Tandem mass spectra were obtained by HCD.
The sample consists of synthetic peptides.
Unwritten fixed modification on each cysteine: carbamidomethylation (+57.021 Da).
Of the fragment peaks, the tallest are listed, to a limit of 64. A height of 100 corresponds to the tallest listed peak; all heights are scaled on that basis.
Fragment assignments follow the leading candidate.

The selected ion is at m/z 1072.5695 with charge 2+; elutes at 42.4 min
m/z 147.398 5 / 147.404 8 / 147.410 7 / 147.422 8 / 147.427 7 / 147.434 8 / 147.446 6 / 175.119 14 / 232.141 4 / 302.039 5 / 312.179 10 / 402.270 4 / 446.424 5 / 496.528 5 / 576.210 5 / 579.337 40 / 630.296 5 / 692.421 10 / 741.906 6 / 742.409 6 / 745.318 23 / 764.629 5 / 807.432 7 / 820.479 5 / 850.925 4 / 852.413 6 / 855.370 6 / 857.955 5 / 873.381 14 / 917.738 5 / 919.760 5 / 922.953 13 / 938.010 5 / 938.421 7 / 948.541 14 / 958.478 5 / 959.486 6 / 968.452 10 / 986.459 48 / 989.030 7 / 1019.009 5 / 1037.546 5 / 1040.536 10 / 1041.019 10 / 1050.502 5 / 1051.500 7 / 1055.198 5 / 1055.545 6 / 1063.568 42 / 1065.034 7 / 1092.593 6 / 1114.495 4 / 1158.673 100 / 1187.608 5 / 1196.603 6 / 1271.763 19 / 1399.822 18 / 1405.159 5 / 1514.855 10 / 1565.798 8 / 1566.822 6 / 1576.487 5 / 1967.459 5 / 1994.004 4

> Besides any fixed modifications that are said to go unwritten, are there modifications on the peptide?
No, there is none to report.

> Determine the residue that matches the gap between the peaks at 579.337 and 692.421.
A residue mass of 113.084, that of leucine or isoleucine (L/I), matches the observed gap of 113.084.

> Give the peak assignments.
1158.673 y11 | 986.459 b10 | 1063.568 precursor-H2O++ | 579.337 y5 | 745.318 b7 | 1271.763 y12 | 1399.822 y14 | 175.119 y1 | 873.381 b9 | 948.541 y9 | 312.179 y2 | 968.452 b10-H2O | 1514.855 y15 | 692.421 y6 | 1565.798 b16 | 855.370 b9-H2O | 1196.603 b12 | 630.296 b6 | 820.479 y7 | 938.010 y18++

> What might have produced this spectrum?
1) APTCSLDGALPLGAQIPAVHR - high, 98%